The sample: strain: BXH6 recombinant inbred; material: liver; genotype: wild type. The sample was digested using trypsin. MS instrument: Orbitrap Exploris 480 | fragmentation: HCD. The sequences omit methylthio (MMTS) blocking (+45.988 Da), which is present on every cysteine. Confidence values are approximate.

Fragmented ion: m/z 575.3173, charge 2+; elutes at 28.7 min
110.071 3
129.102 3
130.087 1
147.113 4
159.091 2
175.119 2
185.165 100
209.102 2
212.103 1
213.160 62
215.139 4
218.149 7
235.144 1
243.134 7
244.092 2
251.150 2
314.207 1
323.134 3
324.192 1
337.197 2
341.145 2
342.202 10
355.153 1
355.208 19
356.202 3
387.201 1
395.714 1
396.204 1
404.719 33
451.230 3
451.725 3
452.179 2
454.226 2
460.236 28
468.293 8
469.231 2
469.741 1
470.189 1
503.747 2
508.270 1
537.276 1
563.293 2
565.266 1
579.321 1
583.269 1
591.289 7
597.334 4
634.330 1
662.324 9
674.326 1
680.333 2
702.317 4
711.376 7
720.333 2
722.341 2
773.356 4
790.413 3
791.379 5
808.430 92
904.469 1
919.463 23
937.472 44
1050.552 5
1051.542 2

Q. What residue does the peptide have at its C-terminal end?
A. Lysine, K.

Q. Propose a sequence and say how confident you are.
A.
1) VIEPNEIHAK [99%]

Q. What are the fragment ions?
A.
110.071 imm H
129.102 y1-H2O
130.087 y1-NH3
147.113 y1
185.165 a2
209.102 internal HA
212.103 internal PN
213.160 b2
215.139 internal IE-CO
218.149 y2
243.134 internal IE
244.092 internal NE
251.150 internal IH
314.207 a3
323.134 internal EPN-H2O
324.192 b3-H2O
337.197 y3-H2O
341.145 internal EPN
342.202 b3
355.208 y3
395.714 y7-H2O 2+
396.204 y7-NH3 2+
404.719 y7 2+
451.230 internal EIHA
454.226 internal IEPN
460.236 y8-H2O 2+
468.293 y4
470.189 internal EPNE
579.321 y5-H2O
591.289 internal PNEIH
597.334 y5
662.324 internal PNEIHA
711.376 y6
790.413 y7-H2O
808.430 y7
919.463 y8-H2O
937.472 y8
1050.552 y9

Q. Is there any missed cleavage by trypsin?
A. Missed sites: 0.